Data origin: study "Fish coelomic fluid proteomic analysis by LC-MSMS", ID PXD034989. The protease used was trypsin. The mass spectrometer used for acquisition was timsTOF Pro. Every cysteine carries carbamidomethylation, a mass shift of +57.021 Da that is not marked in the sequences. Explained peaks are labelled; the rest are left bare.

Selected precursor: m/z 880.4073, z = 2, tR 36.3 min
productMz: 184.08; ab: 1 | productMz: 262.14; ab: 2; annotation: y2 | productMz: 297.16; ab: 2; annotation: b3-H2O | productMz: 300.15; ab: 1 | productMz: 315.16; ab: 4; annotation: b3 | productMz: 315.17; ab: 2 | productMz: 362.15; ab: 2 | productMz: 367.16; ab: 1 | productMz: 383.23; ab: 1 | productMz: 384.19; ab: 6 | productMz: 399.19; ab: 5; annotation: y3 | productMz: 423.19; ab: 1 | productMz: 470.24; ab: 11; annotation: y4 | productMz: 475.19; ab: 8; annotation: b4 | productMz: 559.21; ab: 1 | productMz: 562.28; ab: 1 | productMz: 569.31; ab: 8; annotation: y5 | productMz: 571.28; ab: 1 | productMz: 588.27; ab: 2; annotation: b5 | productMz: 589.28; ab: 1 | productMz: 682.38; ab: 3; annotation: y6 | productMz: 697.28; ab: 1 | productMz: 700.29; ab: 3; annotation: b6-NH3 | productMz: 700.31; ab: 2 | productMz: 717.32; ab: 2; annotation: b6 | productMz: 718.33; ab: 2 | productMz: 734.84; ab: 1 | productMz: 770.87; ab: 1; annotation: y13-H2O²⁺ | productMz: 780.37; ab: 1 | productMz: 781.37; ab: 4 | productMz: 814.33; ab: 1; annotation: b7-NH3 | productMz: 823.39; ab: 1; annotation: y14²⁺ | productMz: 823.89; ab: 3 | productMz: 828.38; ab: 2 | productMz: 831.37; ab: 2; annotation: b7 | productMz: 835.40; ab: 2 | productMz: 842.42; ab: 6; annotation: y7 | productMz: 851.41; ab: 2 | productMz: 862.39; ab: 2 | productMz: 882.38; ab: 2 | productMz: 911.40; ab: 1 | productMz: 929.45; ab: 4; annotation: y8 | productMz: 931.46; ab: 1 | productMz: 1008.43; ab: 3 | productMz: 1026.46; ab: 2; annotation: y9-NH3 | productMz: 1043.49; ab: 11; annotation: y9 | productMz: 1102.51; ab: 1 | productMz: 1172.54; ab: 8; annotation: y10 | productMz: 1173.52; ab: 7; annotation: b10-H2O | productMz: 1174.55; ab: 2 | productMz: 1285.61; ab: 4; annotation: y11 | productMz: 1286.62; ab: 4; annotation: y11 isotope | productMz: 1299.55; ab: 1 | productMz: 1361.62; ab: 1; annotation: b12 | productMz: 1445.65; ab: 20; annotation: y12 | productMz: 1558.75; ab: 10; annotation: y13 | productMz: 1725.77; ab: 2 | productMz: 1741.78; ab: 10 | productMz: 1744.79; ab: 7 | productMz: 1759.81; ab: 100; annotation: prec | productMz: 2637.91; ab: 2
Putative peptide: NSLCIENSCIVAHDK
Est. probability: 99%
Modified residues: only the fixed ones | Calculated monoisotopic mass: 1758.8029 Da | Precursor mass error: -1.6 ppm | Bond coverage: 13 of 14